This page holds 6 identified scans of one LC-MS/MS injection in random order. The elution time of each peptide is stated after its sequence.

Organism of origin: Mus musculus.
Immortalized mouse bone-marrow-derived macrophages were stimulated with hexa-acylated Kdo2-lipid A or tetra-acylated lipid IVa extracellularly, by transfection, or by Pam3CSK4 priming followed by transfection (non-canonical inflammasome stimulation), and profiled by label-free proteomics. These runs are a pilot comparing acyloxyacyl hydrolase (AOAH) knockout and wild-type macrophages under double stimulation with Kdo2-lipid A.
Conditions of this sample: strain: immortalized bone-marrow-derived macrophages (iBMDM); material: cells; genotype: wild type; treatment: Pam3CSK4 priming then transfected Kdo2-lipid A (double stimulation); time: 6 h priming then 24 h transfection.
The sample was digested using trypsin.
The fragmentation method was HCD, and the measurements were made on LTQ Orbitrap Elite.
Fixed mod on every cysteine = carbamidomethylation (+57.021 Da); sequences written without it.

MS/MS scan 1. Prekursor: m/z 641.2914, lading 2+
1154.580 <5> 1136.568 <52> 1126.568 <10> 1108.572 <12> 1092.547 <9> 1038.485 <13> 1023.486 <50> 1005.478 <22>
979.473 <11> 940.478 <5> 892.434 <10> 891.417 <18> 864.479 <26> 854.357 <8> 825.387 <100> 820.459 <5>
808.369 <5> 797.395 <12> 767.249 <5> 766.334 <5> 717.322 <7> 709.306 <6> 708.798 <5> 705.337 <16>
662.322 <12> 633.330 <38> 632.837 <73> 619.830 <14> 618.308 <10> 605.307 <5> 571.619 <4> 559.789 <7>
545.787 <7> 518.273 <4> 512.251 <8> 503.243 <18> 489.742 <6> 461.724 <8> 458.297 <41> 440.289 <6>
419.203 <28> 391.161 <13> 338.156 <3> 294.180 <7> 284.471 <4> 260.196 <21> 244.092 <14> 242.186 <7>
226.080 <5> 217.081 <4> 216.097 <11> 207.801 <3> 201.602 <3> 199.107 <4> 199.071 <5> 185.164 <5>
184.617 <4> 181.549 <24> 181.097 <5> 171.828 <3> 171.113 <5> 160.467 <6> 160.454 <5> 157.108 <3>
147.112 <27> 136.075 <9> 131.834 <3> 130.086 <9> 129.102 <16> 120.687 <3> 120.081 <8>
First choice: NEFWSPSSEAK
Estimated probability: 99%
Competing matches: none found
Annotated peaks: y1 at 147.112, y5-H2O at 503.243, y8 at 891.417, y7 at 705.337, y1-H2O at 129.102, b2 at 244.092, b3 at 391.161, y9 at 1038.485, a2 at 216.097, y6 at 618.308, y1-NH3 at 130.086, immonium F at 120.081, b2-H2O at 226.080
Another precursor seems to contribute: RFDVSGYPTLK, charge 2, m/z 641.84; its peaks: y2 at 260.196, b3 at 419.203, y4 at 458.297, b4 at 518.273, b6 at 662.322, b7 at 825.387, y8 at 864.479, b9 at 1023.486, y10 at 1126.568, b10 at 1136.568
Elution time: 68.6 minutes

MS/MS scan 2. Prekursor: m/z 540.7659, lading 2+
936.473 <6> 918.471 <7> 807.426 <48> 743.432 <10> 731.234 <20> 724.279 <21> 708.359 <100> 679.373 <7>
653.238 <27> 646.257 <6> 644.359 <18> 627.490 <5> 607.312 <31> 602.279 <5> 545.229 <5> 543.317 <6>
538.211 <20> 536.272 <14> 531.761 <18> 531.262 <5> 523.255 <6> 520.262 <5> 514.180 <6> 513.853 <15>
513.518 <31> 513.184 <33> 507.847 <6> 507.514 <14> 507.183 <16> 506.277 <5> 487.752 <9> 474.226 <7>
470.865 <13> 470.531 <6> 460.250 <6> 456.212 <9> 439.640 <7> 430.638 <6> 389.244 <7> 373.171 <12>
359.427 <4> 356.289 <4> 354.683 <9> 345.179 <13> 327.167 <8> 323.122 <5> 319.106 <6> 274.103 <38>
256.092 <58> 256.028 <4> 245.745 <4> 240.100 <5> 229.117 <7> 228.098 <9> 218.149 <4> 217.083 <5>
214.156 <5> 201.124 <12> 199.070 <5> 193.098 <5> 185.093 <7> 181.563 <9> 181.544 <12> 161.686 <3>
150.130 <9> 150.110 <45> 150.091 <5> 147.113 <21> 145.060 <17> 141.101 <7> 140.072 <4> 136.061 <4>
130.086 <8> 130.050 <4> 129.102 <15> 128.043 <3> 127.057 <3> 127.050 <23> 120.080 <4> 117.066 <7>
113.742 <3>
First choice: GSEVTAM(ox)LEK
Estimated probability: 99%
Competing matches: none found
Annotated peaks: y6 at 708.359, b3-H2O at 256.092, y7 at 807.426, b3 at 274.103, y5 at 607.312, b2-H2O at 127.050, y1 at 147.113, precursor-H2O 2+ at 531.761, y6-CH4SO at 644.359, b2 at 145.060, y1-H2O at 129.102, y4 at 536.272, a4 at 345.179, b4 at 373.171, int VT at 201.124, y7-CH4SO at 743.432, y6 2+ at 354.683, b5-H2O at 456.212, y1-NH3 at 130.086, int EV at 229.117, a2 at 117.066, y8 at 936.473, y5-CH4SO at 543.317, int SE at 217.083, int SE-H2O at 199.070
Elution time: 47.3 minutes

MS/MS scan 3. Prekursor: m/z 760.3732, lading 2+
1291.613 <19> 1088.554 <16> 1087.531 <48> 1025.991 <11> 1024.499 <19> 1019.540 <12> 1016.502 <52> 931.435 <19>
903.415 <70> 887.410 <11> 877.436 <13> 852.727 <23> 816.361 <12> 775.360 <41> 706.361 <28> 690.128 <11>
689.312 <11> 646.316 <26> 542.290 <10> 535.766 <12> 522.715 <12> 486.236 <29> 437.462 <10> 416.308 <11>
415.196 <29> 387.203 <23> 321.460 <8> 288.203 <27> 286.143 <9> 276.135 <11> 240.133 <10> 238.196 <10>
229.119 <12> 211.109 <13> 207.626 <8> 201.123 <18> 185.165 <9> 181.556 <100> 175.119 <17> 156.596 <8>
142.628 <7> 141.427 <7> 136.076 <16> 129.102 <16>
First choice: EVGFALQEDQDIR
Estimated probability: 99%
Competing matches: none found
Annotated peaks: y7 at 903.415, y8 at 1016.502, y9 at 1087.531, y6 at 775.360, b4-H2O at 415.196, b5-H2O at 486.236, y2 at 288.203, y5 at 646.316, a2 at 201.123, y1 at 175.119, b2-H2O at 211.109, b2 at 229.119, y9-NH3 2+ at 535.766, int GFA at 276.135, b3 at 286.143
Elution time: 80.4 minutes

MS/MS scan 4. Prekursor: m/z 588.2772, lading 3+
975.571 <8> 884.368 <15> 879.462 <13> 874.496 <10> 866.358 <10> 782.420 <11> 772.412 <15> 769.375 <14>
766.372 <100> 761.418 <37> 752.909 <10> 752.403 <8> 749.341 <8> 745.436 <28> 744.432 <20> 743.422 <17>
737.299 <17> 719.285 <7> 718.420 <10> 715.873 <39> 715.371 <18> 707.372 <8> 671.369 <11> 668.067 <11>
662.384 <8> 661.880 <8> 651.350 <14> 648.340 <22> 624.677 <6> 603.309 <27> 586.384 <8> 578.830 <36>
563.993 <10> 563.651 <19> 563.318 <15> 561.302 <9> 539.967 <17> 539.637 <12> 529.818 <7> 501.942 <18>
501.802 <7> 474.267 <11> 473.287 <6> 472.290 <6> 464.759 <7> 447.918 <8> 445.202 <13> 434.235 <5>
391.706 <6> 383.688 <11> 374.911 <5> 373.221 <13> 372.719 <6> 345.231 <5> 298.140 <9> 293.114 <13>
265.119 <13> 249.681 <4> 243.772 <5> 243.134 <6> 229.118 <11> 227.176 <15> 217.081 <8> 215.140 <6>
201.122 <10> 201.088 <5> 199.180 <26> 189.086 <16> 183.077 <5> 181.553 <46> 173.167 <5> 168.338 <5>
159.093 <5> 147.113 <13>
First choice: DTVEYEFIYEQAQK
Estimated probability: 99%
Competing matches: none found
Annotated peaks: y6 at 766.372, y5 at 603.309, b6 at 737.299, a2 at 189.086, b7 at 884.368, y7 at 879.462, y1 at 147.113, y4 at 474.267, y6 2+ at 383.688, b7-H2O at 866.358, b3-H2O at 298.140, b2 at 217.081, y6-NH3 at 749.341, b6-H2O at 719.285
Elution time: 94.1 minutes

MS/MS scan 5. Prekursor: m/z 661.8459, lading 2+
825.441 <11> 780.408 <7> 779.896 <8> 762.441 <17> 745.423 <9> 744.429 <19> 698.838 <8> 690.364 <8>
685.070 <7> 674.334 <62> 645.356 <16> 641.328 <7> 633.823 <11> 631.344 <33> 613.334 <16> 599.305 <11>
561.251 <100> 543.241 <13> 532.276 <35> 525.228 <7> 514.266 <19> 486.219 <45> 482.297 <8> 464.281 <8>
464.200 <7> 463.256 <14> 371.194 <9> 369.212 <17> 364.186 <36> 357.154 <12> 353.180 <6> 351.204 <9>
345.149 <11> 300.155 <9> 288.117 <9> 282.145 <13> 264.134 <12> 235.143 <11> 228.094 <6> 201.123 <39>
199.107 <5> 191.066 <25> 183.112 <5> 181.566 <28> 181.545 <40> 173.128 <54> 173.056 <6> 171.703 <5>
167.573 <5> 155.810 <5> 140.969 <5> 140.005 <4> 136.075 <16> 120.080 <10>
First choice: TVYVSVLPTTADG
Estimated probability: 99%
Competing matches: none found
Annotated peaks: y6 at 561.251, y7 at 674.334, a2 at 173.128, int PTTAD at 486.219, b2 at 201.123, b3 at 364.186, b5-H2O at 532.276, b6-H2O at 631.344, y2 at 191.066, b7-H2O at 744.429, b7 at 762.441, immonium Y at 136.075, b4 at 463.256, y6-H2O at 543.241, int PTT-H2O at 282.145, int TAD at 288.117, int PTT at 300.155, int PTTA at 371.194, y5 at 464.200, y2-H2O at 173.056, b2-H2O at 183.112, int PT at 199.107
Elution time: 97.0 minutes

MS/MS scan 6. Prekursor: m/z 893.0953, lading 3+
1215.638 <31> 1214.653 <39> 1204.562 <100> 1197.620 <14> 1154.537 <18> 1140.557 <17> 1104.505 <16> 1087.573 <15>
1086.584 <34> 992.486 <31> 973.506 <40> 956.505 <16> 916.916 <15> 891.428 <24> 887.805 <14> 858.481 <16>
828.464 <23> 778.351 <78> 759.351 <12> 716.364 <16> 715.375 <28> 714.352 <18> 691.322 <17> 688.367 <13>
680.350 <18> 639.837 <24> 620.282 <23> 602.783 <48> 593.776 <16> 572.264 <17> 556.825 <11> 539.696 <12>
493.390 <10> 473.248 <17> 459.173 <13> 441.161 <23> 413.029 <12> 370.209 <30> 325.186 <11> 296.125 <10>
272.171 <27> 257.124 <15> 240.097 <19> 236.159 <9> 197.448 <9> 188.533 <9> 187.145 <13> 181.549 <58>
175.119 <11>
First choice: QQLPTFLQQM(ox)QNPDTLSAM(ox)SNPR
Estimated probability: 99%
Competing matches: none found
Annotated peaks: y11 at 1204.562, y7 at 778.351, y11 2+ at 602.783, y9 at 992.486, b3 at 370.209, b6 at 715.375, y2 at 272.171, y8 at 891.428, b7 at 828.464, y5 at 620.282, b2-NH3 at 240.097, y20 2+ at 1154.537, y7-CH4SO at 714.352, y11-CH4SO at 1140.557, y4 at 473.248, y6 at 691.322, y11-H2O 2+ at 593.776, b2 at 257.124, y1 at 175.119
Elution time: 87.6 minutes